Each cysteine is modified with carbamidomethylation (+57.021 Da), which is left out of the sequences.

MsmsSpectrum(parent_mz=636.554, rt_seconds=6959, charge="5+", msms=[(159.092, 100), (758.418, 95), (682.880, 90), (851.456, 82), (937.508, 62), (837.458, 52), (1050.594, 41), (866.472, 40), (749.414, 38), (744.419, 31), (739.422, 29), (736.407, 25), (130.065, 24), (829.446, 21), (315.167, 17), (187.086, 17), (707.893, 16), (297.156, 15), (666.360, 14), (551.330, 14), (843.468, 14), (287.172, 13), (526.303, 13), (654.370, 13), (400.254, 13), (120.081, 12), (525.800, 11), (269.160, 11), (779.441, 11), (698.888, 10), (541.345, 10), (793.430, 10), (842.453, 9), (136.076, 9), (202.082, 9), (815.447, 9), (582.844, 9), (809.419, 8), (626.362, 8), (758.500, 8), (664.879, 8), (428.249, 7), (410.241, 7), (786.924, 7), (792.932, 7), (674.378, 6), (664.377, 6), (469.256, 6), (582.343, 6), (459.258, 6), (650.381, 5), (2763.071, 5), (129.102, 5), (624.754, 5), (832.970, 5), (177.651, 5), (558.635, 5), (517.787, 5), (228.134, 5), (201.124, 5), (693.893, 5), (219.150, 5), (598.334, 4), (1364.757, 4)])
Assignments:
159.092: imm. W
758.418: b13²⁺
682.880: y13²⁺
851.456: b14²⁺
937.508: y8
1050.594: y9
866.472: y7
749.414: b13-H2O²⁺
739.422: y14²⁺
315.167: int. IGGS
707.893: b12²⁺
297.156: int. APQ
666.360: y5
551.330: y4
526.303: b9²⁺
654.370: y12²⁺
120.081: imm. F
525.800: y9²⁺
779.441: y6
698.888: b12-H2O²⁺
541.345: b5
842.453: b14-H2O²⁺
136.076: imm. Y
202.082: int. GGS
582.844: b10²⁺
664.879: b11²⁺ iso1
664.377: b11²⁺
469.256: y8²⁺
582.343: y10²⁺
129.102: y1-H2O
517.787: b9-NH3²⁺
228.134: int. IGG
201.124: int. IS
1364.757: y13
Likeliest peptide: IRISAPQERLYSTWIGGSILASLDTFRK (0.99)
Modified residues: none | Intensity explained: 70% | Cleavages seen: 16 of 27 | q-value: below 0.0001 | From protein: Beta-centractin (LOC113492327, A0A7E5VBD2) | Position in protein: 328-355 | Species: Trichoplusia ni | Measured neutral mass: 3177.734 Da | Stretches of unproven order: I1-A5, P6-R9, G17-S18, T25-K28

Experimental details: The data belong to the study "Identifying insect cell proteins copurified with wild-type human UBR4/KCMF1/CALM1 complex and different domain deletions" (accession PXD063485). The sample material stems from Trichoplusia ni. Sample conditions: strain: High Five cells; material: purified recombinant human UBR4/KCMF1/CALM1 complex with copurified insect proteins; extract: HisTrap affinity and size-exclusion purification. Protease for the digest: trypsin. Instrument: Orbitrap Exploris 480; fragmentation: HCD.